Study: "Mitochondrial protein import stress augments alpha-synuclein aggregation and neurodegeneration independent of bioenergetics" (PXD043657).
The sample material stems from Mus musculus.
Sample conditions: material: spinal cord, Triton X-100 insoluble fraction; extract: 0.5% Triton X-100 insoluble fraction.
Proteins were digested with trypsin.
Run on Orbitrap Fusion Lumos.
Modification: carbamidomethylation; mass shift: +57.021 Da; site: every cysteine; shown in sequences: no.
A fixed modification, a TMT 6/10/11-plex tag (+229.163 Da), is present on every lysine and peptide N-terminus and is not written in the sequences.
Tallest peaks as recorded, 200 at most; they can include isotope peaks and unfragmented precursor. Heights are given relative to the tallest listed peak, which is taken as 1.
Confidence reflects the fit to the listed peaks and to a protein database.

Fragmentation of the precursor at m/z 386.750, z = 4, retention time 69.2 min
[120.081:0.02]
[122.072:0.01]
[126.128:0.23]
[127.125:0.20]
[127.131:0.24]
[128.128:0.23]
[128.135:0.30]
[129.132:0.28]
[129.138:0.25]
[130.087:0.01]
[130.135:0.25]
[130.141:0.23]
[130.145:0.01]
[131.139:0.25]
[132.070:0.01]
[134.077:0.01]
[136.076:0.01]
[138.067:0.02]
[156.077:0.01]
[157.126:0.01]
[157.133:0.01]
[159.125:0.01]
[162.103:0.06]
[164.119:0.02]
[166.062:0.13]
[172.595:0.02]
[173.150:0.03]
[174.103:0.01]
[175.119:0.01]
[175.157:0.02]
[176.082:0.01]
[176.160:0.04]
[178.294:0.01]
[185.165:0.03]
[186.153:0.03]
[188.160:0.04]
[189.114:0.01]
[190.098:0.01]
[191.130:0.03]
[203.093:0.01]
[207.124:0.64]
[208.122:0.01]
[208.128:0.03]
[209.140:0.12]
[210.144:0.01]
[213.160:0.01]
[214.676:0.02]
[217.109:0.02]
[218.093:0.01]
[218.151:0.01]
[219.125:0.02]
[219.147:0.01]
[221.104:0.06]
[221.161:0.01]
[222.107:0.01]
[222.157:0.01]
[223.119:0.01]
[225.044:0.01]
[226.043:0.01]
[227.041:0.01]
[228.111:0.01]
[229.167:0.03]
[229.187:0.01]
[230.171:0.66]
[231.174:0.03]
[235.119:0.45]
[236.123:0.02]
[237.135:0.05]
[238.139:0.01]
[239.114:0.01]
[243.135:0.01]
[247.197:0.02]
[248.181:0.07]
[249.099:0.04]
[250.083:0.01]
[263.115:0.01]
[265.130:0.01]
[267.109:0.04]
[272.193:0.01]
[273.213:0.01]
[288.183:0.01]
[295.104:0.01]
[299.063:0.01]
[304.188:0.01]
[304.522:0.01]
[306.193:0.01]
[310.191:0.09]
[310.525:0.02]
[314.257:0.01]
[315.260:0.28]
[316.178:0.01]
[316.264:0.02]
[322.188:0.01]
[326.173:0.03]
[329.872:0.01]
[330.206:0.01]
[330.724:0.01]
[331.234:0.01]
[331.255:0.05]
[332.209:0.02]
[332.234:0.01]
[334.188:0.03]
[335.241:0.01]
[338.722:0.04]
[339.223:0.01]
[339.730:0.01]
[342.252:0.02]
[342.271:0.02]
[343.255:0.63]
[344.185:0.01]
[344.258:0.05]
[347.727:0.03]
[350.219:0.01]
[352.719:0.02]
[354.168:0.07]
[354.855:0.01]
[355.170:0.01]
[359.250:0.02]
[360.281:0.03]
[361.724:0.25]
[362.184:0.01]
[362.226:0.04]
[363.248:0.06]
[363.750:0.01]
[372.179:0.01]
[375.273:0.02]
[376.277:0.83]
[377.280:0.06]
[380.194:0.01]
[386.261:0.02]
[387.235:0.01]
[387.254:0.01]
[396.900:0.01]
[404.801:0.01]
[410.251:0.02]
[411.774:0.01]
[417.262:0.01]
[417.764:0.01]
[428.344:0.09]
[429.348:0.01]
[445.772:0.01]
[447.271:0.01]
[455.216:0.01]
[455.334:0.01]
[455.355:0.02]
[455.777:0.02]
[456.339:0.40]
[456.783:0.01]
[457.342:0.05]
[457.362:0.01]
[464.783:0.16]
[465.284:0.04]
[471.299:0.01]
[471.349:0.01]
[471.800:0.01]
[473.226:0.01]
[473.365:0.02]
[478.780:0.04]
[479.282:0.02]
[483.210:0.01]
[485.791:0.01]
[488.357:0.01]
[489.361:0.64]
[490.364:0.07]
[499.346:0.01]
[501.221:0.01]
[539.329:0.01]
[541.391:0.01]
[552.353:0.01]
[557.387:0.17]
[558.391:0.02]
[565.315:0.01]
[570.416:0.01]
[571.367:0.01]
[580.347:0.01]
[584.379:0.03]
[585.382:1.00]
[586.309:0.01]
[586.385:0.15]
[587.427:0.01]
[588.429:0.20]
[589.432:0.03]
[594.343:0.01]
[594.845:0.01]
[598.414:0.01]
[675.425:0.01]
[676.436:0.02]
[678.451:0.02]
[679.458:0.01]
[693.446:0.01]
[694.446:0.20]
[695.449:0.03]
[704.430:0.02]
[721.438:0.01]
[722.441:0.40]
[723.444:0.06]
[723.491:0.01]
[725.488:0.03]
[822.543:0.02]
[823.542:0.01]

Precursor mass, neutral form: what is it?
Computed: 1542.971 Da. Method: (m/z − 1.00728) × 4.

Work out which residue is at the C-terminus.
That is lysine (K).

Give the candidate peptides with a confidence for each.
LIEHPHVLK (confidence 99%)

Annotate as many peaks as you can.
126.128 reporter, 127.125 reporter, 127.131 reporter, 128.128 reporter, 128.135 reporter, 129.132 reporter, 129.138 reporter, 130.135 reporter, 130.141 reporter, 130.145 reporter, 131.139 reporter, 185.165 internal VL-CO, 207.124 internal HP-CO, 208.128 internal HP-CO isotope, 209.140 internal HV-CO, 210.144 internal HV-CO isotope, 213.160 internal VL, 230.171 tag ion, 231.174 tag ion isotope, 235.119 internal HP, 236.123 internal HP isotope, 237.135 internal HV, 238.139 internal HV isotope, 239.114 internal EH-CO, 243.135 internal IE, 249.099 internal EH-H2O, 267.109 internal EH, 315.260 a1, 316.264 a1 isotope, 334.188 internal PHV, 343.255 b1, 344.258 b1 isotope, 350.219 internal HVL, 352.719 b4-H2O²⁺, 359.250 y1-NH3, 361.724 b4²⁺, 362.184 internal IEH-H2O, 362.226 b4²⁺ isotope, 363.248 y4²⁺, 363.750 y4²⁺ isotope, 372.179 internal HPH, 376.277 y1, 377.280 y1 isotope, 380.194 internal IEH, 410.251 b5²⁺, 411.774 y5²⁺, 428.344 a2, 429.348 a2 isotope, 447.271 internal PHVL, 456.339 b2, 457.342 b2 isotope, 471.349 y2-H2O, 478.780 b6²⁺, 479.282 b6²⁺ isotope, 489.361 y2, 490.364 y2 isotope, 501.221 internal EHPH, 557.387 a3, 558.391 a3 isotope, 570.416 y3-H2O, 585.382 b3, 586.385 b3 isotope, 588.429 y3, 589.432 y3 isotope, 694.446 a4, 695.449 a4 isotope, 704.430 b4-H2O, 722.441 b4, 723.444 b4 isotope, 725.488 y4, 822.543 y5, 823.542 y5 isotope

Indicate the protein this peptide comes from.
Serine/threonine-protein kinase BRSK1 (Brsk1, Q5RJI5), residues 87 to 95 (shared; other genes: 1).